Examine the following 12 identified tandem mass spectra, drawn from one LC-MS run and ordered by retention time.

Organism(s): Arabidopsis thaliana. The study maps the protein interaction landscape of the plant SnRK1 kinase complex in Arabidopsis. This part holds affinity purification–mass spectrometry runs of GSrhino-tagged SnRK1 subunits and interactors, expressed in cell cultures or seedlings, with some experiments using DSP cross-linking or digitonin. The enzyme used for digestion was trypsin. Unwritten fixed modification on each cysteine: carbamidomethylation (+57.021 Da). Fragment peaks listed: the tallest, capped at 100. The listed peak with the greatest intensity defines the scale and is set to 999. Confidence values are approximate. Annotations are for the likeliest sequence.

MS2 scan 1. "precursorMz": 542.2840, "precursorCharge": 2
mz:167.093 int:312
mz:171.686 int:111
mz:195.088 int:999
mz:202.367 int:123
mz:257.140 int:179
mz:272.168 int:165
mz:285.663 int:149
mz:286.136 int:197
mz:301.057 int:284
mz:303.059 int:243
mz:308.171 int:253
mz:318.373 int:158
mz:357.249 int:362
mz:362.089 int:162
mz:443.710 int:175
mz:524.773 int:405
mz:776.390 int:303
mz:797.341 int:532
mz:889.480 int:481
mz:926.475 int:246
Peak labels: 357.25 = y3 +PIK | 776.39 = y7 | 889.48 = y8 +L | 195.09 = b2 +GH | 308.17 = b3 +L | 167.09 = a2
Suggested sequence: GHLSTACPIK
Estimated confidence: probable
Formula: C46H78N14O14S
Error: -0.8 ppm
Precursor neutral mass: 1082.553 Da

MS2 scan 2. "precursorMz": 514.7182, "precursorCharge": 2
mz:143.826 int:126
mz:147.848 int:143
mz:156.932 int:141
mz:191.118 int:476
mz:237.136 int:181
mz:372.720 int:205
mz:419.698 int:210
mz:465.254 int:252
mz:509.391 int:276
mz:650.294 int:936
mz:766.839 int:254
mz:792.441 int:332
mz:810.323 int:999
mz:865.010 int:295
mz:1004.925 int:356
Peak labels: 650.29 = y5 | 810.32 = y6 +C | 191.12 = a2
Suggested sequence: AFCSVECR
Estimated confidence: probable
Formula: C41H65N13O14S2
Error: +0.3 ppm
Precursor neutral mass: 1027.422 Da

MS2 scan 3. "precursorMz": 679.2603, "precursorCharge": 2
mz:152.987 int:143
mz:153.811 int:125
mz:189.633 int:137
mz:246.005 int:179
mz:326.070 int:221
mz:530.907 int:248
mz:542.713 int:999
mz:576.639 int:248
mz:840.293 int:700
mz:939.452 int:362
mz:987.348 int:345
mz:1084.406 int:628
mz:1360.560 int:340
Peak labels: 840.29 = y6 | 987.35 = y7 +F | 1084.41 = y8 +P | 542.71 = y8 2+
Suggested sequence: GDTPFCSEECR
Estimated confidence: probable
Formula: C53H80N16O22S2
Error: -1.0 ppm
Precursor neutral mass: 1356.506 Da

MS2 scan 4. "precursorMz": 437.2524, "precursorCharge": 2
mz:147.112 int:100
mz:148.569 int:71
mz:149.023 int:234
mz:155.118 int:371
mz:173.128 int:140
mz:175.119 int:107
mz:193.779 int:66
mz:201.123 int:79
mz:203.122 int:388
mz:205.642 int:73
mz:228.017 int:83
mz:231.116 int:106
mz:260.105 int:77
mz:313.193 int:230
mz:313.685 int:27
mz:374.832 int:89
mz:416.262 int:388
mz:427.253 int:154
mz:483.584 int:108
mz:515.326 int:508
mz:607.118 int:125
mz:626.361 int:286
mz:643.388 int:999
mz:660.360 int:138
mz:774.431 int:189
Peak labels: 175.12 = y1 +R | 416.26 = y4 +ALG | 515.33 = y5 +V | 643.39 = y6 +Q | 774.43 = y7 +M | 231.12 = b2 +VM | 626.36 = y6-NH3 | 313.69 = y6-NH3 2+ | 203.12 = a2 | 260.11 = internal-MQ
Suggested sequence: VMQVALGR
Estimated confidence: confident
Formula: C37H68N12O10S
Error: +0.0 ppm
Precursor neutral mass: 872.490 Da

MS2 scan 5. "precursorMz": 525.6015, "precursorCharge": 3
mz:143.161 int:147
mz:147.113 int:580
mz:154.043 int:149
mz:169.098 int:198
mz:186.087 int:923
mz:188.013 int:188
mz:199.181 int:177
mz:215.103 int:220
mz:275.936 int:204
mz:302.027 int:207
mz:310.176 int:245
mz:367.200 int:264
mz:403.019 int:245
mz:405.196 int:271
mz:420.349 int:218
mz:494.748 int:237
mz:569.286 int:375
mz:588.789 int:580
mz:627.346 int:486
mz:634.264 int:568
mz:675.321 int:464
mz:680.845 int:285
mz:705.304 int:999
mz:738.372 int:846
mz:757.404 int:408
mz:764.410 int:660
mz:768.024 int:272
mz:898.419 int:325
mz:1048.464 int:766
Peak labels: 147.11 = y1 +K | 405.20 = y3 +EE | 634.26 = y5 +ND | 705.30 = y6 +A | 1048.46 = y9 +ETL | 588.79 = y10 2+ +K | 680.85 = y12 2+ +AI | 738.37 = y13 2+ +D | 215.10 = b2 +VD | 757.40 = b7 | 186.09 = internal-AN
Suggested sequence: VDAIKETLANDEEK
Estimated confidence: confident
Formula: C66H111N17O27
Error: -0.5 ppm
Precursor neutral mass: 1573.783 Da

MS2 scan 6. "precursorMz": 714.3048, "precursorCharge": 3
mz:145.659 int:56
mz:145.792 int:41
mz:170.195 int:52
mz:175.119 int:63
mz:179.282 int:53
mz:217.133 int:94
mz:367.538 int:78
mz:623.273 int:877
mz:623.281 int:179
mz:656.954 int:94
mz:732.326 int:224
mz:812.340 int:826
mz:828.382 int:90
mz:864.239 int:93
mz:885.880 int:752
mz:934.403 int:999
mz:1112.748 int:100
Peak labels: 175.12 = y1 +R | 732.33 = y11 2+ | 812.34 = y12 2+ +C | 885.88 = y13 2+ +F | 934.40 = y14 2+ +P | 623.27 = y14 3+ | 656.95 = y15 3+ +T
Suggested sequence: GDTPFCSEECRQEQIER
Estimated confidence: probable
Formula: C85H133N27O34S2
Error: -1.1 ppm
Precursor neutral mass: 2139.893 Da

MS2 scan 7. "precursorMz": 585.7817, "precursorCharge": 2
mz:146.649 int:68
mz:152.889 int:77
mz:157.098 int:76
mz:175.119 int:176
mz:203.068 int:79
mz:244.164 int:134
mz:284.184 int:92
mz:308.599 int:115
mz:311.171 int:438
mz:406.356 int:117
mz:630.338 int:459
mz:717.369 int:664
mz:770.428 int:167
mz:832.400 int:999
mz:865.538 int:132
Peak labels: 175.12 = y1 +R | 630.34 = y5 | 717.37 = y6 +S | 832.40 = y7 +D | 157.10 = internal-GV | 203.07 = internal-DS
Suggested sequence: [-17.0265]-QAGVDSPNMLR
Estimated confidence: probable
Formula: C48H79N15O17S
Error: -0.9 ppm
Precursor neutral mass: 1169.549 Da

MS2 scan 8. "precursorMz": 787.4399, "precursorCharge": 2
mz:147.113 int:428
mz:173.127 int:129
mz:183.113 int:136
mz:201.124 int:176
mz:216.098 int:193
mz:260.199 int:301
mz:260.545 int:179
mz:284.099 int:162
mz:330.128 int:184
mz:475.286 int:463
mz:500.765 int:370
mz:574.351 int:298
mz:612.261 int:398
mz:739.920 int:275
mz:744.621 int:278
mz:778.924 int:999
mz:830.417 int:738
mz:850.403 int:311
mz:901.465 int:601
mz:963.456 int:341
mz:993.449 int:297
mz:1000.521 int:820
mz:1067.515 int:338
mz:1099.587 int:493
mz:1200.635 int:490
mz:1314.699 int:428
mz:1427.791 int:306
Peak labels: 147.11 = y1 +K | 260.20 = y2 +L | 475.29 = y4 +TN | 574.35 = y5 +V | 830.42 = b8 | 901.47 = b9 +A | 1000.52 = b10 +V | 500.77 = b10 2+ | 1099.59 = b11 +V | 1200.64 = b12 +T | 1314.70 = b13 +N | 1427.79 = b14 +L | 778.92 = parent-NH3 2+ | 173.13 = internal-IS-CO | 183.11 = internal-IS-H2O | 201.12 = internal-IS | 216.10 = internal-TN
Suggested sequence: RGISMAVDAVVTNLK
Estimated confidence: confident
Formula: C67H120N20O21S
Error: -0.3 ppm
Precursor neutral mass: 1572.865 Da

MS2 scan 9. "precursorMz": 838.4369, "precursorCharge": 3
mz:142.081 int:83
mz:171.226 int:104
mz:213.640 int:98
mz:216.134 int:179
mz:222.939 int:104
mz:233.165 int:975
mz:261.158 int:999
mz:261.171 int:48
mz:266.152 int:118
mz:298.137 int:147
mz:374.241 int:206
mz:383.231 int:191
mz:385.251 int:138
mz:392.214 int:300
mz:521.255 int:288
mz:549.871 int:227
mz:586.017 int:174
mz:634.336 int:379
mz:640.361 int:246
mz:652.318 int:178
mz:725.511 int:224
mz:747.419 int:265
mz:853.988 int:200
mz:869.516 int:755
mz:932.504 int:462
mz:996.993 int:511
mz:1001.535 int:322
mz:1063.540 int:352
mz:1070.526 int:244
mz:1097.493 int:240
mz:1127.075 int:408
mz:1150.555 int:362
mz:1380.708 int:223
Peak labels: 392.21 = y4 | 521.26 = y5 +E | 634.34 = y6 +L | 747.42 = y7 +I | 932.50 = y9 +GQ | 1063.54 = y10 +M | 1150.56 = y11 +S | 996.99 = y19 2+ | 1070.53 = y20 2+ +F | 1127.08 = y21 2+ +L | 261.16 = b2 +LF | 374.24 = b3 +L | 233.17 = a2 | 216.13 = internal-SK | 298.14 = internal-PEA
Suggested sequence: LFLFTSKPEATQSMGQILESSAK
Estimated confidence: probable
Formula: C112H181N27O36S
Error: +0.2 ppm
Precursor neutral mass: 2512.289 Da

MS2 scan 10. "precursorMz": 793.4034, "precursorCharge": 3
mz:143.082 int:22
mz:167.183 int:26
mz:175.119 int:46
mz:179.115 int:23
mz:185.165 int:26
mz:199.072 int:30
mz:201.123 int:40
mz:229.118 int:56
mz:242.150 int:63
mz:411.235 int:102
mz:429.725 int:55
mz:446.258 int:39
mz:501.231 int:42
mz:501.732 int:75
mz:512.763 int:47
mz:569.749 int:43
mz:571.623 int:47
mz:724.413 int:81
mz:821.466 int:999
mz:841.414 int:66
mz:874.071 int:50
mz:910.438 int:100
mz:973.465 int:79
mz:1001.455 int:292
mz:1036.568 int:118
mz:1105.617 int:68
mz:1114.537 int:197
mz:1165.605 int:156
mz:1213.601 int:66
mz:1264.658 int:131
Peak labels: 175.12 = y1 +R | 724.41 = y6 | 821.47 = y7 +P | 411.24 = y7 2+ | 1036.57 = y9 +SQ | 1165.61 = y10 +E | 1264.66 = y11 +V | 841.41 = b7 | 1001.46 = b8 +C | 501.23 = b8 2+ | 1114.54 = b9 +I | 1213.60 = b10 +V | 201.12 = internal-VE-CO | 229.12 = internal-VE
Suggested sequence: TIHIFDNCIVESQPGVVFFR
Estimated confidence: probable
Formula: C109H164N28O30S
Error: -0.2 ppm
Precursor neutral mass: 2377.188 Da

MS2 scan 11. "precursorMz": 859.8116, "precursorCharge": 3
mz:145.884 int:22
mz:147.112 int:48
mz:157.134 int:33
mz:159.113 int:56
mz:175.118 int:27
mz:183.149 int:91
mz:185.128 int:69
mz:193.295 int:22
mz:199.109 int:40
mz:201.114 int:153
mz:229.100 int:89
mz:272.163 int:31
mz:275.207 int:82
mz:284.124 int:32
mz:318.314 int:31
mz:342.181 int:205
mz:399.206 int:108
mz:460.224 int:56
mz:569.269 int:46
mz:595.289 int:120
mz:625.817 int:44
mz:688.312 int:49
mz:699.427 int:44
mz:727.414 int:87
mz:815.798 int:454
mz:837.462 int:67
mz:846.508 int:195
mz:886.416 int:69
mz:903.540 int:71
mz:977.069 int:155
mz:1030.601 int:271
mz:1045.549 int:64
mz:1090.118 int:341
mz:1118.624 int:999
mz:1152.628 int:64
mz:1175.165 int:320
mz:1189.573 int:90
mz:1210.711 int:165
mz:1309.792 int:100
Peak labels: 147.11 = y1 +K | 275.21 = y2 +K | 1210.71 = y11 | 1309.79 = y12 +V | 846.51 = y16 2+ | 903.54 = y17 2+ +N | 977.07 = y18 2+ +F | 1090.12 = y20 2+ +PE | 1118.62 = y21 2+ +G | 1175.17 = y22 2+ +I | 229.10 = b2 +MP | 342.18 = b3 +I | 399.21 = b4 +G | 886.42 = b8 | 157.13 = internal-AL-CO | 185.13 = internal-AL | 284.12 = internal-GPE
Suggested sequence: MPIGPEFNPATIVGALNRPEVVKK
Estimated confidence: probable
Formula: C117H193N31O32S
Error: -0.7 ppm
Precursor neutral mass: 2576.413 Da

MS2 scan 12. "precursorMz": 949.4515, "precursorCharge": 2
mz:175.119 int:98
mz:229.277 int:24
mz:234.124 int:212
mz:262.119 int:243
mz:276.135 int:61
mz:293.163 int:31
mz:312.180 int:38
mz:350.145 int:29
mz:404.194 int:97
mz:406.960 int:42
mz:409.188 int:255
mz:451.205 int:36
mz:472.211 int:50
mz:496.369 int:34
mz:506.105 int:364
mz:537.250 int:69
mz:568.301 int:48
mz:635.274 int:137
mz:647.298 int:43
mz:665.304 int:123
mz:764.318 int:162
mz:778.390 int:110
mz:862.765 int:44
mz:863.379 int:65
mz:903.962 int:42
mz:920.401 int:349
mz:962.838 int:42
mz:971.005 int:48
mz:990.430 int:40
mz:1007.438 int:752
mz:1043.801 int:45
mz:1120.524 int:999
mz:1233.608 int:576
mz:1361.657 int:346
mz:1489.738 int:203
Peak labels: 175.12 = y1 +R | 312.18 = y2 +H | 472.21 = y3 +C | 635.27 = y4 +Y | 764.32 = y5 +E | 863.38 = y6 +V | 920.40 = y7 +G | 1007.44 = y8 +S | 1120.52 = y9 +I | 1233.61 = y10 +I | 1361.66 = y11 +Q | 1489.74 = y12 +Q | 262.12 = b2 +NF | 409.19 = b3 +F | 537.25 = b4 +Q | 665.30 = b5 +Q | 778.39 = b6 +I | 647.30 = b5-H2O | 234.12 = a2 | 276.14 = internal-FQ | 404.19 = internal-FQQ
Suggested sequence: NFFQQIISGVEYCHR
Estimated confidence: confident
Formula: C85H124N24O24S
Error: -3.0 ppm
Precursor neutral mass: 1896.888 Da